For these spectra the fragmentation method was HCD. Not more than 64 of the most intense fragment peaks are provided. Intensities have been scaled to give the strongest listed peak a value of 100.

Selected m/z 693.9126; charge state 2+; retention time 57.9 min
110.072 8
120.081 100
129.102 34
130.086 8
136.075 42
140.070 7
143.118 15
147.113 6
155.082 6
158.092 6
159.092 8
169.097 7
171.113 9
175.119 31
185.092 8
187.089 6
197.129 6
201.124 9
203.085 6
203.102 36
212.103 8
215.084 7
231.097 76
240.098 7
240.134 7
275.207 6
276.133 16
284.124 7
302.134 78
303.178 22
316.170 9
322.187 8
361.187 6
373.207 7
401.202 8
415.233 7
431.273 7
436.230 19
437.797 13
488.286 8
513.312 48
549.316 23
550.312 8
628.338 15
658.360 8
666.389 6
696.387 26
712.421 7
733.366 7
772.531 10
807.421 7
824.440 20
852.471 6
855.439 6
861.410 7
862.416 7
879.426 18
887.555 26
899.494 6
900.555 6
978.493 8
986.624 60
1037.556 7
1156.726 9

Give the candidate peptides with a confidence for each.
TEAVVDSILAIKK
Assignment confidence: very strong, 99%

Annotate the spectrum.
129.102 y1-H2O | 130.086 y1-NH3 | 147.113 y1 | 203.102 a2 | 231.097 b2 | 275.207 y2 | 284.124 b3-H2O | 302.134 b3 | 373.207 a4 | 401.202 b4 | 772.531 y7 | 887.555 y8 | 986.624 y9 | 1156.726 y11

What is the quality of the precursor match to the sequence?
With a calculated m/z of 693.9138, the error comes to -1.7 ppm.

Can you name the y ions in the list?
y1, y2, y7, y8, y9 and y11.